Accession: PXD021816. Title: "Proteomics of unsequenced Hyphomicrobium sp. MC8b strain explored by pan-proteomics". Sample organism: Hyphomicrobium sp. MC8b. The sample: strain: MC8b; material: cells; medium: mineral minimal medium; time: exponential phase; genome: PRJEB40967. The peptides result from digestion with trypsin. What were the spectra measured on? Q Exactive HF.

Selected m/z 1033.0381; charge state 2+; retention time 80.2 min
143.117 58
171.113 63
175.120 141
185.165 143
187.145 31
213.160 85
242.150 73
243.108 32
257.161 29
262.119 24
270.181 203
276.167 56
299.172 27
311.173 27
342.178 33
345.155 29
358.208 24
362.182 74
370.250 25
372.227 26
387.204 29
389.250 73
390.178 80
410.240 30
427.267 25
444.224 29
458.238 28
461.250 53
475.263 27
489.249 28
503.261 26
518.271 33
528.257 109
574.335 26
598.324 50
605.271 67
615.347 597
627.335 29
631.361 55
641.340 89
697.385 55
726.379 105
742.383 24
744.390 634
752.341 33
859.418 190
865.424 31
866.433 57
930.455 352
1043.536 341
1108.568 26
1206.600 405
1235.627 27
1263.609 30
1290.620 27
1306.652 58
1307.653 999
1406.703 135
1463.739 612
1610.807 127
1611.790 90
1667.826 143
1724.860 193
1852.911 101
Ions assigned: 175.12: y1, 276.17: y2, 389.25: y3, 615.35: y5, 744.39: y6, 859.42: y7, 930.46: y8, 1043.54: y9, 1206.60: y10, 1307.65: y11, 1463.74: y13, 1610.81: y14, 1667.83: y15, 1724.86: y16, 1852.91: y18, 213.16: b2, 270.18: b3, 372.23: y3-17, 598.32: y5-17, 726.38: y6-18, 1290.62: y11-17, 641.34: b8-18, 185.17: a2, 143.12: int LG-28, 171.11: int LG, 242.15: int LGA, 243.11: int GAGG, 262.12: int GGF, 299.17: int LGAG
Candidate sequences: {"VLGAGGFGVTYLADEPELTR": 0.99}
PTMs: none
Elemental formula: C93H145N23O30
Mass error: +4.3 ppm
Explained intensity: 80%
Backbone bonds with an ion: 16 of 19
Protein match: WD domain-containing protein, G-beta repeat-containing protein (SAMN04488557_3105, A0A1I7NRT6)
Protein positions: 22-41
Order not shown by the fragments: V1-L2, G8-V9, P16-E17